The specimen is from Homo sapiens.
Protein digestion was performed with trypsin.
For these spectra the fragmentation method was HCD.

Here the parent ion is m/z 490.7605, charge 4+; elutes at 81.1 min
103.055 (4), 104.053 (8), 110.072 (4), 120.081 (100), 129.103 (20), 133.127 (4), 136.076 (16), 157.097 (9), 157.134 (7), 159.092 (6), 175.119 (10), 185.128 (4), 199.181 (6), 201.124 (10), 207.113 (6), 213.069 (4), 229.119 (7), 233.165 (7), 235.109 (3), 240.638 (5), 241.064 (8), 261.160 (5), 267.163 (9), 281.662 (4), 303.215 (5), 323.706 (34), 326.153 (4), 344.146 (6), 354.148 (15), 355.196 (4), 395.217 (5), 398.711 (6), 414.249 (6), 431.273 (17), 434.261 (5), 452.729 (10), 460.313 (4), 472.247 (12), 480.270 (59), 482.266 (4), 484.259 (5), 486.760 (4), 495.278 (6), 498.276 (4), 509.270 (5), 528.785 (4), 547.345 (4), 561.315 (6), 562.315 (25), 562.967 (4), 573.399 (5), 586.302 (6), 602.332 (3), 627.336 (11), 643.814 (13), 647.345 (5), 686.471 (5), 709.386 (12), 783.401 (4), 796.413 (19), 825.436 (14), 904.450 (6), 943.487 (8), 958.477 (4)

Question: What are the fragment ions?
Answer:
175.119: y1
303.215: y2
431.273: y3
562.315: y4
281.662: y4^2
709.386: y5
355.196: y5^2
796.413: y6
398.711: y6^2
943.487: y7
472.247: y7^2
528.785: y8^2
586.302: y9^2
643.814: y10^2
414.249: b3
561.315: b4
395.217: b6^2
904.450: b7
452.729: b7^2
509.270: b8^2
201.124: int(LD-CO)
207.113: int(FS-CO)
229.119: int(LD)
233.165: int(FL-CO)
235.109: int(FS)
261.160: int(FL)
344.146: int(LDD)
104.053: M immonium
120.081: F immonium

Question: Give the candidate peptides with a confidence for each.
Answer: RKEFLDDLFSFMQKR
Estimated probability: 0.99
Competing matches: n/a